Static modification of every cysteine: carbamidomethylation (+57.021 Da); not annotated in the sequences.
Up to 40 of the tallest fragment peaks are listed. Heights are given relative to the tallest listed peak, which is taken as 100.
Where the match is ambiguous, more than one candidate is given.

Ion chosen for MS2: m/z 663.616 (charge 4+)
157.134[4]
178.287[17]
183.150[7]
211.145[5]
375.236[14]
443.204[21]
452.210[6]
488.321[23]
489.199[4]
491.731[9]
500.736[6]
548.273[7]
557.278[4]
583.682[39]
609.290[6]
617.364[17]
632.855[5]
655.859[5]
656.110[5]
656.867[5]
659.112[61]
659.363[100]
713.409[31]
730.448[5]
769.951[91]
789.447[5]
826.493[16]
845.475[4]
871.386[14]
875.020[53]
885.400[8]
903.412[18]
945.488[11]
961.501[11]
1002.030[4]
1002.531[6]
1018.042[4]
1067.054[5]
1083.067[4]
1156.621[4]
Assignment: E(+14.02)EKPEFD(+14.02)PILLRPVDDLELTVR (prob. 20%) / EE(+14.02)KPEFD(+14.02)PILLRPVDDLELTVR (prob. 20%) / EEKPE(+14.02)FD(+14.02)PILLRPVDDLELTVR (prob. 20%) / E(+14.02)E(+14.02)KPEFDPILLRPVDDLELTVR (prob. 5%)
Positional isomers that this scan does not fully resolve.
Observed mass: 2650.435 Da
Annotation, assuming the first:
659.363	prec-17(4+)
769.951	y13(2+)
659.112	prec-18(4+)
875.020	y15(2+)
583.682	y15(3+)
713.409	y12(2+)
488.321	y4
443.204	b7-18(2+)
903.412	b7
617.364	y5
826.493	y14(2+)
375.236	y3
961.501	b16(2+)
491.731	b8-18(2+)
885.400	b7-18
548.273	b9-18(2+)
183.150	internal-PI-28
609.290	b5-18
500.736	b8(2+)
452.210	b7(2+)
730.448	y6
656.867	y11(2+)
211.145	internal-PI
845.475	y7
1156.621	y10
557.278	b9(2+)
1018.042	b17(2+)

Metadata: The sample comes from Escherichia coli. Recorded for this sample: fraction: peptide SEC fraction 7. The sample was digested using trypsin. Which instrument and fragmentation? Orbitrap Fusion Lumos and HCD.